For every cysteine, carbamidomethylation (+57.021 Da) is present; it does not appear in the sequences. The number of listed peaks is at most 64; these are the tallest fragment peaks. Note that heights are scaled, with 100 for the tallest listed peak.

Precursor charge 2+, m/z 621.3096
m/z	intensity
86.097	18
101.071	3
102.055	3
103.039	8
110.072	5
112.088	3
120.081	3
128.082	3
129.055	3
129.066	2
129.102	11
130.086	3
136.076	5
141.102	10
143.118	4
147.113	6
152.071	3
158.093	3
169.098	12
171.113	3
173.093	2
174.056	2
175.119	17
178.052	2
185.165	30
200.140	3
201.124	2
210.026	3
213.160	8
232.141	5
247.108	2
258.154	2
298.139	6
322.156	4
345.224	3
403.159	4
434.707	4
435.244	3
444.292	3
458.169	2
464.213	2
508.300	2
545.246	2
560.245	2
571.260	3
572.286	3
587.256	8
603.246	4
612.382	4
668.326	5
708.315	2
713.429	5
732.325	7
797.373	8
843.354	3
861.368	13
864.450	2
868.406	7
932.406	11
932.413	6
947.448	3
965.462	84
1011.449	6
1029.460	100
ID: LVPAECHLM[+15.9949]R (high, 99%)
Modifications: oxidation on M9
Elemental formula: C52H88N16O15S2
Theoretical neutral mass: 1240.6056 Da
Precursor error: -0.8 ppm
Protein match: Calcium-transporting ATPase 1 (PMR1, P13586)
Position in protein: 148-157
Fragment matches: y1 = 175.119; y2 = 322.156; y3 = 435.244; y5 = 732.325; y6 = 861.368; y7 = 932.406; y8 = 1029.460; b2 = 213.160; y1-NH3 = 158.093; y2-CH4SO = 258.154; y4-CH4SO = 508.300; y5-CH4SO = 668.326; y6-CH4SO = 797.373; y6-H2O = 843.354; y7-CH4SO = 868.406; y8-CH4SO = 965.462; y8-H2O = 1011.449; a2 = 185.165; internal PA-CO = 141.102; internal PA = 169.098; internal PAE = 298.139; internal PAEC = 458.169; internal PAECHL = 708.315; imm. L/I = 86.097; imm. E = 102.055; imm. H = 110.072; imm. R-NH3 = 112.088

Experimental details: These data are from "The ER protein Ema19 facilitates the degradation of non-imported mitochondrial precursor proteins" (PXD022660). The study's record names Chlamydomonas reinhardtii and Saccharomyces cerevisiae. Experimental condition: material: cell lysate; medium: full medium with 2% glucose; extract: GFP-Trap co-immunoprecipitation, on-bead tryptic digest. For digestion, trypsin was used. Data were collected on Q Exactive HF. These are deconvoluted peaks, so an ion of higher charge, the precursor included, can appear at its 1+ m/z.